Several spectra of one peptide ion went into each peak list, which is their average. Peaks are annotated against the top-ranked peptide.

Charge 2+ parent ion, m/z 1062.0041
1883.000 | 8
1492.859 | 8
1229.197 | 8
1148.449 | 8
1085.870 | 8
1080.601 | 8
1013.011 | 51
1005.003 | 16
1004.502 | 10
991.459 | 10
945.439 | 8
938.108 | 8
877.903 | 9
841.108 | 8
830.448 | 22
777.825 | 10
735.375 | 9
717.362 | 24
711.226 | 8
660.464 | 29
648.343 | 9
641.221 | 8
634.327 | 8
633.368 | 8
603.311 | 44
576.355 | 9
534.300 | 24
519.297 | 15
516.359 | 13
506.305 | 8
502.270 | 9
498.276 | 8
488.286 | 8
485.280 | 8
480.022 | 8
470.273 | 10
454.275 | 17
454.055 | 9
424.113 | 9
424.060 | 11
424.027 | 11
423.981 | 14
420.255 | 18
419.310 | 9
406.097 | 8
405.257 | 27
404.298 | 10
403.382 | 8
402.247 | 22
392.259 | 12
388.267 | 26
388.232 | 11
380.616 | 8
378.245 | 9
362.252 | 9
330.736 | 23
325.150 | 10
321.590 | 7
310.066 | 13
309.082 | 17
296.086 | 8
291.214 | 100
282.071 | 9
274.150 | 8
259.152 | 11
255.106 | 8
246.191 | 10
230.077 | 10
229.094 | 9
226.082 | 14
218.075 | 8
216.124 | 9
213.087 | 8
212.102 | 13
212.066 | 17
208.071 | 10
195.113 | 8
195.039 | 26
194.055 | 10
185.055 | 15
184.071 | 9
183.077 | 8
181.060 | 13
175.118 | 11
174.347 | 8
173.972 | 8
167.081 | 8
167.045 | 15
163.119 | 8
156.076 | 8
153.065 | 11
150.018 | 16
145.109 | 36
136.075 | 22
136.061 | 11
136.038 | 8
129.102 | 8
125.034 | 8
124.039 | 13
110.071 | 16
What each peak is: y1 = 291.214, y2 = 420.255, y3 = 534.300, y4 = 648.343, b1 = 274.150, b3 = 488.286, b4 = 603.311, b7 = 945.439, y2-H2O = 402.247, y6-H3PO4 = 830.448, y8-H3PO4 = 1080.601, b3-H2O = 470.273, precursor-H3PO4 2+ = 1013.011, imm. H = 110.071, intact tag = 145.109
Peptide call: [+144.1021]-EITDNNNLHLS[+79.9663]NNEK[+144.1021] - 0.99
Molecular formula: C79[13C]6H140N25[15N]2O34P | Bonds covered: 8 of 14 | Order not shown by the fragments: I2-T3, L8-S11

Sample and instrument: The biological source of the sample is Plasmodium falciparum. These are HCD spectra.